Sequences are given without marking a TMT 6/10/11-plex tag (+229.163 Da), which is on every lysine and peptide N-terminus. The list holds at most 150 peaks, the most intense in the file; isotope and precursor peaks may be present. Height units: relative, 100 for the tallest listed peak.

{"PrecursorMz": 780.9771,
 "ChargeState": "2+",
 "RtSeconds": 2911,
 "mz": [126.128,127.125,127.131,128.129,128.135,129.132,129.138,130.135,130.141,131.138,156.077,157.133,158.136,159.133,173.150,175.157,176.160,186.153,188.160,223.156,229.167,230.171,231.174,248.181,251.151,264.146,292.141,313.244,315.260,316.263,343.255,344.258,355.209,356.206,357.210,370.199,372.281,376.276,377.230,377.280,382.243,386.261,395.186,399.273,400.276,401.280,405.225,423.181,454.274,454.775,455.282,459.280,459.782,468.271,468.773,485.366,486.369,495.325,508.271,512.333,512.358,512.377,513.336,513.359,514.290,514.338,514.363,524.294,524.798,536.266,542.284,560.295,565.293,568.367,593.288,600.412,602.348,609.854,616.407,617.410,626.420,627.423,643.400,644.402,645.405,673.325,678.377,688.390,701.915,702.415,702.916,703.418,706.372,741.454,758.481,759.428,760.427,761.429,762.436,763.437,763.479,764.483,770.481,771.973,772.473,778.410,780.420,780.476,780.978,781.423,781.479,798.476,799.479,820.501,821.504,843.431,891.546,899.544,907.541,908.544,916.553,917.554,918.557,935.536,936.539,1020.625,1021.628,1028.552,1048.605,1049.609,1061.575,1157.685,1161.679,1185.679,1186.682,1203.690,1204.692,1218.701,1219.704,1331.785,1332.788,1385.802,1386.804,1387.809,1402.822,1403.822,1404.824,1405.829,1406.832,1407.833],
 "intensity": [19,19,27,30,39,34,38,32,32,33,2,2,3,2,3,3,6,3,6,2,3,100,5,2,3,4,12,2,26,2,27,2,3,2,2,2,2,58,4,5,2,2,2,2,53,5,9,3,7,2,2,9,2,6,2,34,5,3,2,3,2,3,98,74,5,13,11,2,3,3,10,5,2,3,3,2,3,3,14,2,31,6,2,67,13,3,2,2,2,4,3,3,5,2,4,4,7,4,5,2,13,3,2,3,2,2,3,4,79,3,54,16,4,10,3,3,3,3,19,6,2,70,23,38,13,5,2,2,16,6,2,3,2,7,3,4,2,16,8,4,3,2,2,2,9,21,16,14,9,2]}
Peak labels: 376.276 = y1, 513.336 = y2, 626.420 = y3, 763.479 = y4, 820.501 = y5, 917.554 = y6, 459.280 = y6²⁺, 524.798 = y7²⁺, 1161.679 = y8, 1218.701 = y9, 609.854 = y9²⁺, 343.255 = b1, 400.276 = b2, 513.359 = b3, 644.402 = b4, 741.454 = b5, 798.476 = b6, 935.536 = b7, 468.271 = b7²⁺, 1185.679 = b9, 495.325 = y2-H2O, 315.260 = a1, 372.281 = a2, 485.366 = a3, 616.407 = a4, 770.481 = a6, 907.541 = a7, 1157.685 = a9, 771.973 = p-H2O²⁺, 780.978 = p²⁺, 223.156 = int(HI-CO), 251.151 = int(HI), 292.141 = int(PGH), 405.225 = int(PGHI), 423.181 = int(MPGH), 542.284 = int(PGHIH), 230.171 = cleaved tag, 126.128 = reporter, 127.125 = reporter, 127.131 = reporter, 128.129 = reporter, 128.135 = reporter, 129.132 = reporter, 129.138 = reporter, 130.135 = reporter, 130.141 = reporter, 131.138 = reporter, 231.174 = cleaved tag M+1, 316.263 = a1 M+1, 344.258 = b1 M+1, 377.280 = y1 M+1, 401.280 = b2 M+1, 459.782 = y6²⁺ M+1, 468.773 = b7²⁺ M+1, 486.369 = a3 M+1, 514.338 = y2 M+1, 514.363 = b3 M+1, 617.410 = a4 M+1, 627.423 = y3 M+1, 645.405 = b4 M+1, 764.483 = y4 M+1, 772.473 = p-H2O²⁺ M+1, 781.479 = p²⁺ M+1, 799.479 = b6 M+1, 821.504 = y5 M+1, 908.544 = a7 M+1, 918.557 = y6 M+1, 936.539 = b7 M+1, 1186.682 = b9 M+1, 1219.704 = y9 M+1
Putative peptide: IGIMPGHIHK [99%]
PTMs: only the fixed ones
Precursor error: +1.3 ppm
Explained intensity: 82%
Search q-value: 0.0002
Protein match: Succinate--CoA ligase [ADP/GDP-forming] subunit alpha, mitochondrial (Scsalpha1, Q94522)
Residues: 165-174
Measured neutral mass: 1559.940 Da
Stretches of unproven order: none

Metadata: Taxonomy: Drosophila melanogaster. Conditions of this sample: run type: fraction series; strain: w1118; material: thorax (skeletal muscle), male; mixed conditions: age 1 week and 8 weeks; fraction: 15. Enzymatic digestion was performed using trypsin. Instrument: Orbitrap Fusion (fragmentation by HCD).